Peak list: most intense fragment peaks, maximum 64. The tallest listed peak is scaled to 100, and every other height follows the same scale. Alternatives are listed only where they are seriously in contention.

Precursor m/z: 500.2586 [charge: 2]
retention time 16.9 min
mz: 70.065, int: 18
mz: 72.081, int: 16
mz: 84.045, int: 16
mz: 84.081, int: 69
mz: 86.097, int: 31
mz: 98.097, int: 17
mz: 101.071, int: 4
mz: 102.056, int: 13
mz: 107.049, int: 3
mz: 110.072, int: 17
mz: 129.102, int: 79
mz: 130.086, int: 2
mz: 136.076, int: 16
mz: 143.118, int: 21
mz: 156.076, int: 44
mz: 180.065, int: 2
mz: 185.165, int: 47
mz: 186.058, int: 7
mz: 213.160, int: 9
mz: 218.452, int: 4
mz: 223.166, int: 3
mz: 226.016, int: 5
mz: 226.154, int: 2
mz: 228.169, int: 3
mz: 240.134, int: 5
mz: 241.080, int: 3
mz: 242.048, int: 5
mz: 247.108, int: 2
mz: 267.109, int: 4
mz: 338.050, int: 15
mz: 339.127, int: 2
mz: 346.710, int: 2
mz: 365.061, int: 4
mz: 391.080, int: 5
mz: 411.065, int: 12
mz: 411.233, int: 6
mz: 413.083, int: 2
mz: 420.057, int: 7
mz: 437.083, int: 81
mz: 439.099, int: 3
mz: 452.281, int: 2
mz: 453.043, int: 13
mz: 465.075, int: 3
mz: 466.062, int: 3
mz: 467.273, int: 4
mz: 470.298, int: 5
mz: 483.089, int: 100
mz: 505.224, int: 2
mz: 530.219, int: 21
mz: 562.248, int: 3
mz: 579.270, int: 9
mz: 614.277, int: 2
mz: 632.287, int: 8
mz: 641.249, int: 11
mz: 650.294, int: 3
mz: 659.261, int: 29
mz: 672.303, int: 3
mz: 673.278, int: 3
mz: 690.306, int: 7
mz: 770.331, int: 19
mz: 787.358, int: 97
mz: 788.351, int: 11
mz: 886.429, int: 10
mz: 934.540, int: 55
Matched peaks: 72.081: immonium V, 84.045: immonium E-H2O, 84.081: immonium K-NH3, 86.097: immonium L/I, 102.056: immonium E, 110.072: immonium H, 156.076: y1, 185.165: a2, 213.160: b2, 267.109: y2-H2O, 452.281: b4-H2O, 470.298: b4, 530.219: y5, 641.249: y6-H2O, 659.261: y6, 770.331: y7-NH3, 787.358: y7, 886.429: y8
Likeliest peptide: LVKESGTEH
Est. probability: 99%
Next best: none in contention
Molecular formula: C42H70N12O16 | Theoretical neutral mass: 998.5033 Da | Matched intensity: 45% | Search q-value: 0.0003 | Source protein: Citron Rho-interacting kinase (CIT, O14578) | Protein's organism: Homo sapiens | Precursor neutral mass: 998.503 Da | Order not shown by the fragments: S5-E8

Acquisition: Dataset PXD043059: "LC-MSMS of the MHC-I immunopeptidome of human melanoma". The specimen is from Homo sapiens. Sample details: extract: MHC class I immunoprecipitated peptides. There was no protease digestion in this experiment. The experiment used orbitrap as its mass spectrometer.